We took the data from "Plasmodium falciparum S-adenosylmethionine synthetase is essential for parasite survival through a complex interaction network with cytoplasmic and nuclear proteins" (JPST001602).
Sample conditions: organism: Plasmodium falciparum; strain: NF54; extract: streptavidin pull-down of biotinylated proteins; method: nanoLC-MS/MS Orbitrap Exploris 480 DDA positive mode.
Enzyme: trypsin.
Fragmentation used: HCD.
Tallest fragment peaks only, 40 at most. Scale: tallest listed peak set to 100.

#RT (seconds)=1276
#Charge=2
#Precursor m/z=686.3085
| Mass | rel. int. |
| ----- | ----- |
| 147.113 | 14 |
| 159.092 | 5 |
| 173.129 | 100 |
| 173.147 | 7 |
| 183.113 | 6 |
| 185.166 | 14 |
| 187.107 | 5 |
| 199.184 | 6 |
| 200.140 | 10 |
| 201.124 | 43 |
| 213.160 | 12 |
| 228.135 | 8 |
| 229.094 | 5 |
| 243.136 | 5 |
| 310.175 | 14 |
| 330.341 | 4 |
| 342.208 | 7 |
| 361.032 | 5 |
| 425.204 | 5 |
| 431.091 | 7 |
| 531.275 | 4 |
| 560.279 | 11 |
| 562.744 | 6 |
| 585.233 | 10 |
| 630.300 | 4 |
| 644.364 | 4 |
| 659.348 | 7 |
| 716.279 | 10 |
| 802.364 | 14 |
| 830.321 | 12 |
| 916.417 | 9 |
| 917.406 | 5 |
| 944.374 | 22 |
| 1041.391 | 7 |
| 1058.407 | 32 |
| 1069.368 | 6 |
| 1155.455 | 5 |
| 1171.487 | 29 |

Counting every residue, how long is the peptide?
Its length is 11 residues.

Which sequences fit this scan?
TVLNNNMC[+57.0215]DYK
ID confidence: 0.99
Alternatives: -

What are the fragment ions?
147.113: y1
173.129: a2
183.113: b2-H2O
185.166: int(VL-CO)
200.140: int(LN-CO)
201.124: b2
213.160: int(VL)
228.135: int(LN)
229.094: int(NN)
310.175: y2
425.204: y3
585.233: y4
716.279: y5
830.321: y6
944.374: y7
1041.391: y8-NH3
1058.407: y8
1171.487: y9

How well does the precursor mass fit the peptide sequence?
Since the calculated m/z is 686.3052, the error works out to +4.8 ppm.

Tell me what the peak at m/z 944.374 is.
m/z 944.374 = y7; the last 7 residues (NNMCDYK), charge 1+.